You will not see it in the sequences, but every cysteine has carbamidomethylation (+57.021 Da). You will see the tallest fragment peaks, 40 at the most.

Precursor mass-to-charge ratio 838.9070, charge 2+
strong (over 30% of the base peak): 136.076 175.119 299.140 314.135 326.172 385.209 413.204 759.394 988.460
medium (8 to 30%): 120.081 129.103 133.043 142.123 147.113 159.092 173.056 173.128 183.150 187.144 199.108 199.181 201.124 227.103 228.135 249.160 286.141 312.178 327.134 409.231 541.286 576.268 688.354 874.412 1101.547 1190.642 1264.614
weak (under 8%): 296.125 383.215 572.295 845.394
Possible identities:
1) (fo)-LGDVYINDAFGTAHR 85%
Modifications: formylation on the N-terminus
Molecular formula: C74H109N21O24
Precursor mass error: +2.4 ppm
Bond coverage: 12 of 14
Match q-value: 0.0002
From protein: Phosphoglycerate kinase (SMACR_03048, A0A8S8ZW14)
Position in protein: 157-171
Taxon: Sordaria macrospora
Measured neutral mass: 1675.799 Da
Fragment matches: {"413.204": "b4", "314.135": "b3", "988.460": "y9", "136.076": "immonium Y", "175.119": "y1", "385.209": "a4", "759.394": "y7", "199.108": "b2", "1101.547": "y10", "576.268": "b5", "688.354": "y6", "541.286": "y5", "286.141": "a3", "120.081": "immonium F", "1264.614": "y11", "228.135": "int(IN)", "312.178": "y2", "874.412": "y8", "173.056": "int(GD)", "296.125": "b3-H2O", "383.215": "y3"}

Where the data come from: The sample was obtained from Sordaria macrospora. Conditions of this sample: material: mycelium, biotin affinity-enriched proteins; medium: Biomalt maize medium. The proteins were cleaved with trypsin. Acquired on Q Exactive HF. Peaks come from MaxQuant's processed lists, in which most multiply charged fragments are given as 1+.